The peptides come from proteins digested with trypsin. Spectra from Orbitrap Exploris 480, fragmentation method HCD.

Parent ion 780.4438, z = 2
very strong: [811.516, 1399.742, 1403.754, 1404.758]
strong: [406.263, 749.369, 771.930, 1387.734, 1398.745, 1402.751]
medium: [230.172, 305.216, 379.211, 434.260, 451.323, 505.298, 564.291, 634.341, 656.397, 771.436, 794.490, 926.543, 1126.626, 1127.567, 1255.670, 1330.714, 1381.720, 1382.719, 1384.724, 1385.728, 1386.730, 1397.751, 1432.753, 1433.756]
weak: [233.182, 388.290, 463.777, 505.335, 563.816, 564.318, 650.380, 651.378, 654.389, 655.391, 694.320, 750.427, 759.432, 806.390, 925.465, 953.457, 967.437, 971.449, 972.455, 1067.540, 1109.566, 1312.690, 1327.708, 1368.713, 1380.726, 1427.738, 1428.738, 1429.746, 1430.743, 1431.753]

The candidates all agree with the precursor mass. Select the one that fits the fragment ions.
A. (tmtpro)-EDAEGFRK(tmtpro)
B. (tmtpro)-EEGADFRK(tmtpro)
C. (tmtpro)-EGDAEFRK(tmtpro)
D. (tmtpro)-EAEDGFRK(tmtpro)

Answer: D

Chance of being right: 99%
Annotated peaks: y1 451.323; y4 811.516; y4++ 406.263; y5 926.543; y5++ 463.777; y7 1126.626; y7++ 563.816; b1 434.260; b2 505.298; b3 634.341; b4 749.369; b5 806.390; b6 953.457; b7 1109.566; y4-NH3 794.490; a6 925.465; prec-H2O++ 771.436; prec-NH3++ 771.930; intact tag 305.216; y7++ isotope 564.318